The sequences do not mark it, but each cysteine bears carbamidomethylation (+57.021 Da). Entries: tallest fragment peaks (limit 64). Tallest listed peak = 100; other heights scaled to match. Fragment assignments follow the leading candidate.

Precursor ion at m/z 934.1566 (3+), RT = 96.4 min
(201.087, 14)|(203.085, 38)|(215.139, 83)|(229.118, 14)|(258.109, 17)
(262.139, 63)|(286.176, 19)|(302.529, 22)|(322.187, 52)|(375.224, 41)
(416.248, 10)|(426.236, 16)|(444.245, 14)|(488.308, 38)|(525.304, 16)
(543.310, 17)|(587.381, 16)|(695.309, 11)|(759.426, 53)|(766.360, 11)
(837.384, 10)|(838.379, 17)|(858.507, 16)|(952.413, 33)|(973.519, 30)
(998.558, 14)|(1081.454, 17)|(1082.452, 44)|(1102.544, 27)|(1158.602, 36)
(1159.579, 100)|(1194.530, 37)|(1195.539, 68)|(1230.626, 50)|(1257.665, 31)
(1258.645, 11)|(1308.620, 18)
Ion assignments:
y11 1159.579
b2 215.139
y2 262.139
y7 759.426
y12 1230.626
y3 375.224
y4 488.308
b12 1158.602
b13 1257.665
y9 973.519
b3 286.176
b6 543.310
internal-EAG 258.109
b5-18 426.236
y5 587.381
b6-18 525.304
internal-EV 229.118
b5 444.245
internal-AE 201.087
a5 416.248
Call: TLASAVVDSKGEVLAEAGEDVGDVLIDK
Assignment confidence: 0.99
Formula: C120H202N30O46; Theoretical neutral mass: 2799.4389 Da; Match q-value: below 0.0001; Order not shown by the fragments: T1-L2, S4-A5, V7-E12, L14-E16, G18-E19, D20-V21, G22-D23, D27-K28
Apparently also in the isolation window: AMVEQILEDAASNGDFR, charge 2, m/z 933.43; its peaks: b2 203.085, y2 322.187, y6 695.309, y8 837.384, y9 952.413, y10 1081.454, y11 1194.530

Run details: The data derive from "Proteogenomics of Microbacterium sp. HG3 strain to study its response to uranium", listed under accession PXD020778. Sample origin: Microbacterium sp. The sample: strain: HG3. The digest was prepared with trypsin. Instrument used: Q Exactive HF.